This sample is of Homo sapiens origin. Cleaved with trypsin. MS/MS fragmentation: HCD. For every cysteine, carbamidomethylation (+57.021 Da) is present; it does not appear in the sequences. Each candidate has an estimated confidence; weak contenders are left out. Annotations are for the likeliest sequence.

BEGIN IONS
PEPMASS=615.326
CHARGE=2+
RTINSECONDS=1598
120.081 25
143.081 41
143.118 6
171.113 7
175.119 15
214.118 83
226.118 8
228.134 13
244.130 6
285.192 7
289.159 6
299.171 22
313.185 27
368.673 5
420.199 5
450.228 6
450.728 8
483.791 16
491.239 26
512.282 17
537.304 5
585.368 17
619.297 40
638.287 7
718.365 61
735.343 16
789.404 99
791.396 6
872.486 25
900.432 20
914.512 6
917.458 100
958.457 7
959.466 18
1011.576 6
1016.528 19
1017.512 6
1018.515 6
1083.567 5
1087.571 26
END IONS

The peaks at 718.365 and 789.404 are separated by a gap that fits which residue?
They sit 71.039 apart, and that matches alanine (A) (residue mass 71.037).

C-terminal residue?
R, arginine.

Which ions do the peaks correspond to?
y1 175.12
y2 289.16
y3 420.20
y4 491.24
y5 619.30
y6 718.37
y7 789.40
y8 917.46
y9 1016.53
y10 1087.57
b1 143.08
b2 214.12
b3 313.19
b5 512.28
y8-NH3 900.43
a3 285.19
int AV-CO 143.12
int AV 171.11
int VQ 228.13
int AVQ 299.17

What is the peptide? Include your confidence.
(+43.01)-VAVQAVQAMNR (confident, 99%)